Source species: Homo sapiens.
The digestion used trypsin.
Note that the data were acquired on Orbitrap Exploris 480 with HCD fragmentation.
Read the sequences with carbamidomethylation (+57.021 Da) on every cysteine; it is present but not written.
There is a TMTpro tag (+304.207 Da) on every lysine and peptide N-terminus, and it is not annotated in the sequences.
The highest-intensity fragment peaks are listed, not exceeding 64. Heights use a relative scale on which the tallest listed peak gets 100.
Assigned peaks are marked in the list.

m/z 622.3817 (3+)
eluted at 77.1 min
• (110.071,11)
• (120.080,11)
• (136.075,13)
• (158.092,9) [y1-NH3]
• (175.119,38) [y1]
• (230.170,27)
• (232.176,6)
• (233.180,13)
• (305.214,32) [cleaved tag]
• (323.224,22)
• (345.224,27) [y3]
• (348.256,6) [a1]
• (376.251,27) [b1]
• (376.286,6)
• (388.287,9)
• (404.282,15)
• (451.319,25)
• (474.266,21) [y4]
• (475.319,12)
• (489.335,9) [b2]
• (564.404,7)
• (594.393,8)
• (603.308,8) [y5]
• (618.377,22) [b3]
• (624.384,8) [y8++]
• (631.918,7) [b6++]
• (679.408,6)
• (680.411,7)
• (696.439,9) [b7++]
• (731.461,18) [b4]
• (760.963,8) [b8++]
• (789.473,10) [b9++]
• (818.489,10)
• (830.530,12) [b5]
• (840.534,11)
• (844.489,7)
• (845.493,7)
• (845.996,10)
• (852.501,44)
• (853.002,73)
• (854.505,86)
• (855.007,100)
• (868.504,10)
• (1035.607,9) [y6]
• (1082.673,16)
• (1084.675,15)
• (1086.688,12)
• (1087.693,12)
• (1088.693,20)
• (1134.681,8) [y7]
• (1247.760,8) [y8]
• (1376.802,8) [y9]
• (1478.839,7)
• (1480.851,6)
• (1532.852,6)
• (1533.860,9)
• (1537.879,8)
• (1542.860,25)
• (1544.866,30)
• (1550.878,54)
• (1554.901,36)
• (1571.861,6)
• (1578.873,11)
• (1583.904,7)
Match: ALELVKQ[+0.9840]EGLR
Chance of being right: 99%
Formula: C71[13C]14H147N17[15N]4O24 | Theoretical neutral mass: 1864.1279 Da | Precursor mass error: -2.5 ppm | Matched intensity: 27% | Bond coverage: 10 of 10 | Protein match: Phospholipid transfer protein (PLTP, P55058) | Residues: 30-40 | Species: Homo sapiens | Precursor neutral mass: 1864.123 Da